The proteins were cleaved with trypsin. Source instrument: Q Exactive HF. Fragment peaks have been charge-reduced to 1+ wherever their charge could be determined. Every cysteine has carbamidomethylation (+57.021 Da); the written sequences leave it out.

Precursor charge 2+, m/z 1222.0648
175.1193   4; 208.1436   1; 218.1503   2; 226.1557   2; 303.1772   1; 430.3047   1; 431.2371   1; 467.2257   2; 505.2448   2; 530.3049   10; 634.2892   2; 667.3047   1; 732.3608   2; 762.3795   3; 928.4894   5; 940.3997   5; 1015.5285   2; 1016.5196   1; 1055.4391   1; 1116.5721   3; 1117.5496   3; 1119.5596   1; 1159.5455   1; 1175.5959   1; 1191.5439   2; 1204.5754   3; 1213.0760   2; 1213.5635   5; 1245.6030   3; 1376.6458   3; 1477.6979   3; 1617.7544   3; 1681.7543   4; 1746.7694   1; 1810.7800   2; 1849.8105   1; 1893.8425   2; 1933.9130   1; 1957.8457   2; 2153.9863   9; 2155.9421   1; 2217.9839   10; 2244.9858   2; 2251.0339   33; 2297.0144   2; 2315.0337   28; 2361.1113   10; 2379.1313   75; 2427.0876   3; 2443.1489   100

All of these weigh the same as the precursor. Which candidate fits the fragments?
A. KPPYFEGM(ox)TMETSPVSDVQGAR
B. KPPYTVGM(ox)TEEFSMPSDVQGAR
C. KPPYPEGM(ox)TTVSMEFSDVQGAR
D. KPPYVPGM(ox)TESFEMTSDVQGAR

A, namely KPPYFEGM(ox)TMETSPVSDVQGAR. Counting the matched b and y ions gives 18 for A, 9 for B, 9 for C and 9 for D.

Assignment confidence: 99%
Peak identities: {"y1": 175.1193, "b2-H2O": 208.1436, "b2": 226.1557, "y3": 303.1772, "y4": 431.2371, "PPYF internal": 505.2448, "y5": 530.3049, "PPYFE internal": 634.2892, "y7": 732.3608, "b6": 762.3795, "y9": 928.4894, "y10": 1015.5285, "y11": 1116.5721, "p-H2O²⁺": 1213.0760, "p-NH3²⁺": 1213.5635, "y12": 1245.6030, "y13": 1376.6458, "y14": 1477.6979, "y16-CH4SO": 1617.7544, "y16": 1681.7543, "y17": 1810.7800, "y18": 1957.8457, "y20-CH4SO": 2153.9863, "y20": 2217.9839, "b21-H2O": 2251.0339, "y21-H2O": 2297.0144, "y21": 2315.0337}